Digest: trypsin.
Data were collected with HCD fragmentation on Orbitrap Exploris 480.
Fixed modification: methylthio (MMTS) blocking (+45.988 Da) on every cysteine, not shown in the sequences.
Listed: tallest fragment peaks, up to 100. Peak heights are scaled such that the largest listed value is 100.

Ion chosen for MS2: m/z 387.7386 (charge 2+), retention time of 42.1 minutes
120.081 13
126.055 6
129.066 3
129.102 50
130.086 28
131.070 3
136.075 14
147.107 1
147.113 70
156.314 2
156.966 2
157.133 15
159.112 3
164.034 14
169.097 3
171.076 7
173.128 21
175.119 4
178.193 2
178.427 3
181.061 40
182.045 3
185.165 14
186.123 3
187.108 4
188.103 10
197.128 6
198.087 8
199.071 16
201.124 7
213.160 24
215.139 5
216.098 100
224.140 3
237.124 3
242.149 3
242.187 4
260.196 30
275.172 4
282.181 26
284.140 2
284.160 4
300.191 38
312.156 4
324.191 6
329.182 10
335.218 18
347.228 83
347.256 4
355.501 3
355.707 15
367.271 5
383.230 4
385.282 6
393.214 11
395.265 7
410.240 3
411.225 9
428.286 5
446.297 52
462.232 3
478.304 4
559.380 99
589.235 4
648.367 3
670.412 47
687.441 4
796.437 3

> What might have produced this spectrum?
SQLVSIK
Estimated confidence: 0.99

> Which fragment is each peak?
b2	216.098
y5	559.380
y3	347.228
y1	147.113
y4	446.297
y1-H2O	129.102
y6-NH3	670.412
int(LVS)	300.191
y2	260.196
y1-NH3	130.086
int(LVS-H2O)	282.181
int(LV)	213.160
int(SI-CO)	173.128
y6-H2O²⁺	335.218
b2-NH3	199.071
int(LV-CO)	185.165
a2	188.103
b3	329.182
b4-NH3	411.225
b2-H2O	198.087
int(SI)	201.124
y4-H2O	428.286
y4-NH3²⁺	215.139
b3-NH3	312.156
int(VS)	187.108
y2-H2O	242.187
y6	687.441
int(QL)	242.149
b4-H2O	410.240
int(VS-H2O)	169.097
int(VS-CO)	159.112

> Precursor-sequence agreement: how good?
Referenced to the computed m/z of 387.7396, the error is -2.7 ppm.

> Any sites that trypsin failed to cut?
Count: 0.

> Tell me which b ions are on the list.
b2 and b3.

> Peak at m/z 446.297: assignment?
mz=446.297; ion=y4; description=the last 4 residues (VSIK), charge 1+